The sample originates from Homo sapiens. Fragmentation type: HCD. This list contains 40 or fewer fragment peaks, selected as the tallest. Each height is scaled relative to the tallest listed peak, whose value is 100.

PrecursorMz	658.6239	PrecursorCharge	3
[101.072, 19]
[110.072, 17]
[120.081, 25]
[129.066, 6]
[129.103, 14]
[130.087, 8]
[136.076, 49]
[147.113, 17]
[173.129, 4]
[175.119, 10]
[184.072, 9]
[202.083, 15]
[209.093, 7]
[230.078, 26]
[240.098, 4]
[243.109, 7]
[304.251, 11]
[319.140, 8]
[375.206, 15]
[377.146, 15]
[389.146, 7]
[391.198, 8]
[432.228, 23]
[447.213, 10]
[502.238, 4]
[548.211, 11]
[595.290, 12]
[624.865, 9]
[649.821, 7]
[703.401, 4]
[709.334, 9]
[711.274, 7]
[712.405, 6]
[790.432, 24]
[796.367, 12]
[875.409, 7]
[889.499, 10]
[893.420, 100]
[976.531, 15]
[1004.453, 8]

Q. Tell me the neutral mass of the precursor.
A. With 1.00728 as the proton mass, (m/z − 1.00728) × 3 = 1972.850 Da.

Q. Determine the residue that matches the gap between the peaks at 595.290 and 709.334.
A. Here the gap is 114.044, a match for asparagine (N) with its residue mass of 114.043.

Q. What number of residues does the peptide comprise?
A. 17 amino acid residues.

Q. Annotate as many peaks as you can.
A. 893.420 -> y8 | 136.076 -> imm(Y) | 230.078 -> b2 | 120.081 -> imm(F) | 432.228 -> y4 | 101.072 -> imm(Q) | 147.113 -> y1 | 377.146 -> b3 | 202.083 -> a2 | 375.206 -> y3 | 129.103 -> y1-H2O | 796.367 -> y7 | 595.290 -> y5 | 548.211 -> b5 | 447.213 -> y8++ | 709.334 -> y6 | 1004.453 -> y9-NH3 | 319.140 -> internal FGN | 130.087 -> y1-NH3 | 711.274 -> b6 | 875.409 -> y8-H2O | 243.109 -> internal NQ | 502.238 -> y9-H2O++

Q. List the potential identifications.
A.
#1 NDFGNYNQQPSNYGPMK (prob. 99%)

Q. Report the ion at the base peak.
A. The signal at m/z 893.420 is annotated y8: the last 8 residues (PSNYGPMK), charge 1+.